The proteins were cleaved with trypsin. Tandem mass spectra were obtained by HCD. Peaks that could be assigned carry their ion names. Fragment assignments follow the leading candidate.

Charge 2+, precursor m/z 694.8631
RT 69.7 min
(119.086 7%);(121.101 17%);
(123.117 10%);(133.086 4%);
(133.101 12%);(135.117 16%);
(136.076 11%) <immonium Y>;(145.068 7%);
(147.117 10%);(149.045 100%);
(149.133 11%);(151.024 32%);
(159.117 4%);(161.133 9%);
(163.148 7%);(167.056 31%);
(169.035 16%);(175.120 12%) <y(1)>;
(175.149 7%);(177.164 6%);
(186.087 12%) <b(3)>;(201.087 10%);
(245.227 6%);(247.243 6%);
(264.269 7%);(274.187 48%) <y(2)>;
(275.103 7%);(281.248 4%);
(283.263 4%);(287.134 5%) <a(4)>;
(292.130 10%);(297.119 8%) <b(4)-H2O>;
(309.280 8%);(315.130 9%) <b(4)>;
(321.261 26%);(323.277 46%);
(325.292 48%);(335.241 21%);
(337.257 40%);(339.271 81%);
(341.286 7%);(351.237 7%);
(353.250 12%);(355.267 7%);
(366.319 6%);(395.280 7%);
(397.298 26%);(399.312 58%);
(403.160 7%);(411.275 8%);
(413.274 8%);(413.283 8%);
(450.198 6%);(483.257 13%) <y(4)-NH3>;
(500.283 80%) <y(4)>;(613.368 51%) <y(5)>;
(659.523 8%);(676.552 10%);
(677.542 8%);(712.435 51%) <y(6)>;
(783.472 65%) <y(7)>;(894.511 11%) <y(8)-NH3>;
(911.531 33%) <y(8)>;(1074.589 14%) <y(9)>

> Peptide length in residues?
It contains 13 residues.

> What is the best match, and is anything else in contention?
GGAEYQAVLPEVR
How sure: 99%

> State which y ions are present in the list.
y1, y2, y4, y5, y6, y7, y8 and y9.

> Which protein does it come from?
Arylsulfatase G (ARSG, Q96EG1), residues 471 to 483.

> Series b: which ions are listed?
b3 and b4.

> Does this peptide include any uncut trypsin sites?
None present.